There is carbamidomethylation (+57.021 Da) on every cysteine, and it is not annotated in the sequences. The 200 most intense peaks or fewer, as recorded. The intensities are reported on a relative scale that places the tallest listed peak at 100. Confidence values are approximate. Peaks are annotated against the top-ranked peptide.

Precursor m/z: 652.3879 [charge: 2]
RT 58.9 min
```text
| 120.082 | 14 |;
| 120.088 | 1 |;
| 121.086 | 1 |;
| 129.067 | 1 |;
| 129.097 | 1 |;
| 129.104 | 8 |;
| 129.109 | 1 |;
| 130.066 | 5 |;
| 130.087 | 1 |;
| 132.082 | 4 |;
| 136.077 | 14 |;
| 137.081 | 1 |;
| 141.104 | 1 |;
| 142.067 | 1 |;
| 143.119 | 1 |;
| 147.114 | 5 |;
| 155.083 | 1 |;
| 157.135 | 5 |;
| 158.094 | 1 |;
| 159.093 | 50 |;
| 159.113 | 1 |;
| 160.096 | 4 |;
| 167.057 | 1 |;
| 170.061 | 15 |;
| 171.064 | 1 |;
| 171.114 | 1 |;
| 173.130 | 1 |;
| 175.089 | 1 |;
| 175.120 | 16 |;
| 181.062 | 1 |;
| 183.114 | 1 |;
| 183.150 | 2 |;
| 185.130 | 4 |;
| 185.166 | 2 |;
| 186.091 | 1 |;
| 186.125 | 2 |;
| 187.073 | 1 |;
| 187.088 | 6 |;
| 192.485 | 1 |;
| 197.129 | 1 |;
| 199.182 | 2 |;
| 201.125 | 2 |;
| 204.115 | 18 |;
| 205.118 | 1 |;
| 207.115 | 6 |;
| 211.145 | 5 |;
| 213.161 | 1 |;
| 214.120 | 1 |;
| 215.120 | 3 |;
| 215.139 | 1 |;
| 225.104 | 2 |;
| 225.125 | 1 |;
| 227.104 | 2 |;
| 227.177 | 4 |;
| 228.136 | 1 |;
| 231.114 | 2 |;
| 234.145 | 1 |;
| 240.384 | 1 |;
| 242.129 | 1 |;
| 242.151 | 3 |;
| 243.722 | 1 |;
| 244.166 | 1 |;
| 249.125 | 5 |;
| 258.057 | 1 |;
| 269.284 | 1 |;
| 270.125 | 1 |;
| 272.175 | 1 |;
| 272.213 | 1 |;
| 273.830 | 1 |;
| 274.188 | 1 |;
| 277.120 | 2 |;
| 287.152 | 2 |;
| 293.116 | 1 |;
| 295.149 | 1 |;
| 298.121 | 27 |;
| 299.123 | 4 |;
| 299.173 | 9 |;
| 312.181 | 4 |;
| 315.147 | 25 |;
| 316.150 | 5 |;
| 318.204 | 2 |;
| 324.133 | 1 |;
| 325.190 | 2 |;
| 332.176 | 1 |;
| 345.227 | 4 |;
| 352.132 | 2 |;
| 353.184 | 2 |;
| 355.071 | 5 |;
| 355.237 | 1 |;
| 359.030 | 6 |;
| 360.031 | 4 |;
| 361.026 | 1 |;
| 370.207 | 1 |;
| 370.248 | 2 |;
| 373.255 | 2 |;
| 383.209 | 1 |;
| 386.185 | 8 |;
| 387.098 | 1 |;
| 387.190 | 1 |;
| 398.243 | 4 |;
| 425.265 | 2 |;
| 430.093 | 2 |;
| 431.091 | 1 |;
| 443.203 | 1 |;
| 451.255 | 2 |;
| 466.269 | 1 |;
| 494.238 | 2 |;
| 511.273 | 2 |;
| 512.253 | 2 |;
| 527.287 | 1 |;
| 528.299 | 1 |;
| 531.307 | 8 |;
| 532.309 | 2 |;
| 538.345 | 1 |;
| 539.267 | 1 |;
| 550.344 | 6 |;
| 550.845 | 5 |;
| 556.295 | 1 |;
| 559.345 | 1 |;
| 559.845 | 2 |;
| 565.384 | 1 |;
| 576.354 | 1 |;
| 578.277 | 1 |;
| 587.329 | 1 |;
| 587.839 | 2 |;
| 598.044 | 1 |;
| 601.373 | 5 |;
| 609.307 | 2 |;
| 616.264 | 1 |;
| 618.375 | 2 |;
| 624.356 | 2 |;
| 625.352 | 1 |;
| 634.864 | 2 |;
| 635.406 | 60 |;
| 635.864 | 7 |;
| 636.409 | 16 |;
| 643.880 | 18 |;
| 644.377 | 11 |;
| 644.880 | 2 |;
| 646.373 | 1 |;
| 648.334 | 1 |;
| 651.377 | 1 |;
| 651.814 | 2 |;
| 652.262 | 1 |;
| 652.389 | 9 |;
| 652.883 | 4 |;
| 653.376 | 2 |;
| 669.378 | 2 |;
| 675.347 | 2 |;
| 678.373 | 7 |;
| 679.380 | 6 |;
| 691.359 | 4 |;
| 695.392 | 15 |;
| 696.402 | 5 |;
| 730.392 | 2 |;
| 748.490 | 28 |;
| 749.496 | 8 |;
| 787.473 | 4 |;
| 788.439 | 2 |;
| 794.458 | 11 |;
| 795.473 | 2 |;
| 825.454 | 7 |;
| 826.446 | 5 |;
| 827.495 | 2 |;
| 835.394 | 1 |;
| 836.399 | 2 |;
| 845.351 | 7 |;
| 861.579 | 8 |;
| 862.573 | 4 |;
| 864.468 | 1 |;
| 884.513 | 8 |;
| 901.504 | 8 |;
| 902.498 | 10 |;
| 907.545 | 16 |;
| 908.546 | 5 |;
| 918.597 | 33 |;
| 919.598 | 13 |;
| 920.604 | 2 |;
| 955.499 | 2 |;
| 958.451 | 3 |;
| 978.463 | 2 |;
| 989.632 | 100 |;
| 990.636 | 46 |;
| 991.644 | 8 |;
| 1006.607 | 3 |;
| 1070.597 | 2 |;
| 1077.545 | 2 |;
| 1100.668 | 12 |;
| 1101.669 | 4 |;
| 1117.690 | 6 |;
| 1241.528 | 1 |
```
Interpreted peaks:
- 129.067: int. AG
- 143.119: int. GL-CO
- 158.094: y(1)-NH3
- 159.093: imm(W)
- 160.096: imm(W) 13C
- 171.114: int. GL
- 175.120: y(1)
- 183.150: int. LP-CO
- 199.182: int. LL-CO
- 211.145: int. LP
- 227.177: int. LL
- 242.151: int. AGL
- 287.152: a(2)
- 298.121: b(2)-NH3
- 299.123: b(2)-NH3 13C
- 312.181: y(2)
- 315.147: b(2)
- 316.150: b(2) 13C
- 318.204: y(5)++
- 355.237: int. AGLL
- 386.185: b(3)
- 387.190: b(3) 13C
- 425.265: y(3)
- 443.203: b(4)
- 528.299: a(5)
- 538.345: y(4)
- 539.267: b(5)-NH3
- 556.295: b(5)
- 559.345: y(10)++
- 618.375: y(5)-NH3
- 635.406: y(5)
- 636.409: y(5) 13C
- 643.880: precursor-NH3++
- 644.377: precursor-NH3++ 13C
- 644.880: precursor-NH3++ 13C2
- 652.389: precursor++
- 669.378: b(6)
- 748.490: y(6)
- 749.496: y(6) 13C
- 861.579: y(7)
- 918.597: y(8)
- 919.598: y(8) 13C
- 920.604: y(8) 13C2
- 989.632: y(9)
- 990.636: y(9) 13C
- 991.644: y(9) 13C2
- 1100.668: y(10)-NH3
- 1101.669: y(10)-NH3 13C
- 1117.690: y(10)
Call: WQAGLLPLLHR
ID confidence: confident
Next best: -
Calculated monoisotopic mass: 1302.7561 Da
Error: +4.0 ppm
Cleavages seen: 10 of 10
Stretches of unproven order: none

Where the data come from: Organism: Homo sapiens. The fragments were produced by HCD.